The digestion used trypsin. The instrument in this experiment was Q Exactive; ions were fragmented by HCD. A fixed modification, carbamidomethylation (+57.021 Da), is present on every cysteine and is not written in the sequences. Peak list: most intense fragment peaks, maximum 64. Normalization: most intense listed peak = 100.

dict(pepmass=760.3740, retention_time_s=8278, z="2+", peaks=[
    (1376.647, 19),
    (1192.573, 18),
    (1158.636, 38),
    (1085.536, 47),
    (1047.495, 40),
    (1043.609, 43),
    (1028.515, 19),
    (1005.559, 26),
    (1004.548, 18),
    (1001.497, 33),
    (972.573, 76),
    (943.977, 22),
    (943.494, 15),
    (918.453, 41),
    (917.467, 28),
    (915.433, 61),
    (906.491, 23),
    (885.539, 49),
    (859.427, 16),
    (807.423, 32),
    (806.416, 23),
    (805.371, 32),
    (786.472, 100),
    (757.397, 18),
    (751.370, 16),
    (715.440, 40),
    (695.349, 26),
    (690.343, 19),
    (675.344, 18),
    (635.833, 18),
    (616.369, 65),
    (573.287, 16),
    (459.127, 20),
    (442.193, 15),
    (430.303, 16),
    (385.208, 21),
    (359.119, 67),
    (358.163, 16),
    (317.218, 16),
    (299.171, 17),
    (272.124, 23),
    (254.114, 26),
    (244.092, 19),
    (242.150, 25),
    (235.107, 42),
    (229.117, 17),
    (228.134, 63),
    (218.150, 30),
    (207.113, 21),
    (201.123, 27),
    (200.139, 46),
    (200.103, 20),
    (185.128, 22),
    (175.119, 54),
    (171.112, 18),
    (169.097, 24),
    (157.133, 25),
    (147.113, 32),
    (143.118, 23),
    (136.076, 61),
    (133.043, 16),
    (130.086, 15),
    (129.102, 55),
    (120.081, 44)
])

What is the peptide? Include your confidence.
GGSCDASVAVGELVAK 99%

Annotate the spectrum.
- 786.472: y(8)
- 972.573: y(10)
- 616.369: y(6)
- 228.134: internal AVG
- 129.102: y(1)-H2O
- 885.539: y(9)
- 200.139: y(2)-H2O
- 1043.609: y(11)
- 715.440: y(7)
- 1158.636: y(12)
- 147.113: y(1)
- 218.150: y(2)
- 201.123: y(2)-NH3
- 459.127: b(5)-H2O
- 430.303: y(4)
- 133.043: imm(C(cam))
- 317.218: y(3)
- 751.370: parent-H2O²⁺
- 130.086: y(1)-NH3

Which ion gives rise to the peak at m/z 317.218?
The ion at m/z 317.218 is y(3), corresponding to the last 3 residues (VAK), charge 1+.